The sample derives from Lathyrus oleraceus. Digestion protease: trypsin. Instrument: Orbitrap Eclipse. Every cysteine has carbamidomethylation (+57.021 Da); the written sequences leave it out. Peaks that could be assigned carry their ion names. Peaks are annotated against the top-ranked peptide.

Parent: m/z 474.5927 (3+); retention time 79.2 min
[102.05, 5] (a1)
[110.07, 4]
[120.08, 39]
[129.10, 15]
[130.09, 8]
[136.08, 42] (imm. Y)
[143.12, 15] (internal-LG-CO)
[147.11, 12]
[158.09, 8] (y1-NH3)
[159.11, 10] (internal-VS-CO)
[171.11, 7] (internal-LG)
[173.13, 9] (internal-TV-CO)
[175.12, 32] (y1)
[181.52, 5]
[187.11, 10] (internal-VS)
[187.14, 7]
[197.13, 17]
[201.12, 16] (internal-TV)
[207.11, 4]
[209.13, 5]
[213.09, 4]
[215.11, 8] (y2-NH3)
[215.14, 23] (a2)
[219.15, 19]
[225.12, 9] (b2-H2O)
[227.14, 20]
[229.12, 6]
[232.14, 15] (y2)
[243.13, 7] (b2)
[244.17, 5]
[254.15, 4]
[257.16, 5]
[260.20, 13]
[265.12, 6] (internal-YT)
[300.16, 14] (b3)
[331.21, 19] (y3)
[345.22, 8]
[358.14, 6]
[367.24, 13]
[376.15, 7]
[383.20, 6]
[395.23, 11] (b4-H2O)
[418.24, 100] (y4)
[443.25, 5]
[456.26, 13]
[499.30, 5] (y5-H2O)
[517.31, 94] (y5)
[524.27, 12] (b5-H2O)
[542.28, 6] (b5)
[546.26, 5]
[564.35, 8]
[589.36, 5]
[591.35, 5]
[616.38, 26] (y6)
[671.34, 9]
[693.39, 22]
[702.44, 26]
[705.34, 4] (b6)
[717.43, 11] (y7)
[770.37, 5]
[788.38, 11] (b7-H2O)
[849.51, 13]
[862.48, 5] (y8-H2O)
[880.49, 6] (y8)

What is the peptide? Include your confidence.
ELGLEYTVVSVGR
Assignment confidence: very strong
Other possibilities: none

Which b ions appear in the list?
b2, b3, b5 and b6.